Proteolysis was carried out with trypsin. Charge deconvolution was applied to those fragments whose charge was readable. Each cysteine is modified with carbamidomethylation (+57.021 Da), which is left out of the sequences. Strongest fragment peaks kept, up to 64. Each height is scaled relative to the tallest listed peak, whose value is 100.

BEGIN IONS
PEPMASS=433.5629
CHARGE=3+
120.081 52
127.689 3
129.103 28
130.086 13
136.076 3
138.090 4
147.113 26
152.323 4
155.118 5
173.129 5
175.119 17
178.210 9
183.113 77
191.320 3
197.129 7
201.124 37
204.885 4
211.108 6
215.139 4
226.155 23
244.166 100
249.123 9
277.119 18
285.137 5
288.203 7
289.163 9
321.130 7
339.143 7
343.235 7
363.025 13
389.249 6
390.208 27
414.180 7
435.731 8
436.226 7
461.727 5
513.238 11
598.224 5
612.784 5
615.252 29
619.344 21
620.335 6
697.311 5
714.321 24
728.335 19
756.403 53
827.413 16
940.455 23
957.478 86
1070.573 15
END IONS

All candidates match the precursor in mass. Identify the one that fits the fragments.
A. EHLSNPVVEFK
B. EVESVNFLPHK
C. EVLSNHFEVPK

EVLSNHFEVPK, candidate C. A count of matched b and y ions gives 1 for A, 2 for B and 9 for C.

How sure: secure
Interpreted peaks:
  120.081 imm(F)
  129.103 y1-H2O
  130.086 y1-NH3
  147.113 y1
  197.129 VP internal
  201.124 a2
  211.108 b2-H2O
  226.155 y2-H2O
  244.166 y2
  249.123 FE-CO internal
  277.119 FE internal
  285.137 HF internal
  321.130 SNH-H2O internal
  339.143 SNH internal
  343.235 y3
  414.180 HFE internal
  435.731 y7^2
  619.344 y5
  756.403 y6
  827.413 b7
  940.455 y8-NH3
  957.478 y8
  1070.573 y9